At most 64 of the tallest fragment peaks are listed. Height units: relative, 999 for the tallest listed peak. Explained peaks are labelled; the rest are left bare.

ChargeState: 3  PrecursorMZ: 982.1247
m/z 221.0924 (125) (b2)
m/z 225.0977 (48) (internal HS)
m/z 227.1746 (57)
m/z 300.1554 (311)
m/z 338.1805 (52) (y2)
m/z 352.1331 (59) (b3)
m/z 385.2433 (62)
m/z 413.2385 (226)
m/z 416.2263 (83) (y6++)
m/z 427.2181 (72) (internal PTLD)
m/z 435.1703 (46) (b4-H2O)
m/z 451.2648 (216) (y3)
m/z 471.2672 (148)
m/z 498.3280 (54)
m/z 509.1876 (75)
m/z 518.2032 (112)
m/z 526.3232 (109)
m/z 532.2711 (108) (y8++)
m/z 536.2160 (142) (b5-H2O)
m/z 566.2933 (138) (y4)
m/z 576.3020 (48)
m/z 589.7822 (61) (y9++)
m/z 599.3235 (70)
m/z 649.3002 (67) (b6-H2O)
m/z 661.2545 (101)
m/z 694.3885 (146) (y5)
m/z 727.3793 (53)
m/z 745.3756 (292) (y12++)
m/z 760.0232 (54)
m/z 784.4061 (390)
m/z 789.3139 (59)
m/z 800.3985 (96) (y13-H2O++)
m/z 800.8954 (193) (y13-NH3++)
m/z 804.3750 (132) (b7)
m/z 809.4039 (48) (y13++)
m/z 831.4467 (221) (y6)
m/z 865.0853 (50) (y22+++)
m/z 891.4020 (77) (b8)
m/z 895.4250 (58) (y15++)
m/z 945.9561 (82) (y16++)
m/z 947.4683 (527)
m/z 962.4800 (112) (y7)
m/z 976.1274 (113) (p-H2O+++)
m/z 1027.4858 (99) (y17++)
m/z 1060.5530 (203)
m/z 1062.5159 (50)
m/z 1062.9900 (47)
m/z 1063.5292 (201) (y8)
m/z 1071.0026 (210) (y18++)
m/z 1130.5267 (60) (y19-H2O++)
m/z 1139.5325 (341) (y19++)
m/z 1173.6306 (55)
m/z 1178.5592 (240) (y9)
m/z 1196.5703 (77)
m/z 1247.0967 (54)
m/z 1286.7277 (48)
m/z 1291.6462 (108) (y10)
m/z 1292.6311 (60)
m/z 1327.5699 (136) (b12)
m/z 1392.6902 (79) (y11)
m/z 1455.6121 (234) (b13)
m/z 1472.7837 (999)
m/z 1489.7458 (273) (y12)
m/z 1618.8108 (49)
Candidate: GYMTTIHSYTGDQPTLDTMHKDLYR, 99%
Elemental formula: C128H194N34O42S2
Calculated monoisotopic mass: 2943.3531 Da
Backbone bonds with an ion: 19 of 24
Species: Caulobacter vibrioides
Residues the ladder does not order: G1-Y2, T4-I6, G11-D12, Y24-R25

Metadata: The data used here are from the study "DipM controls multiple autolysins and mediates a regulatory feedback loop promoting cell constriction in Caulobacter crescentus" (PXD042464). The origin of the sample is Caulobacter vibrioides. Conditions of this sample: strain: NA1000 derivative; material: cells; extract: anti-FLAG co-immunoprecipitation after formaldehyde crosslinking. Peptides were produced with trypsin as the protease. Acquired on Q Exactive Plus with HCD.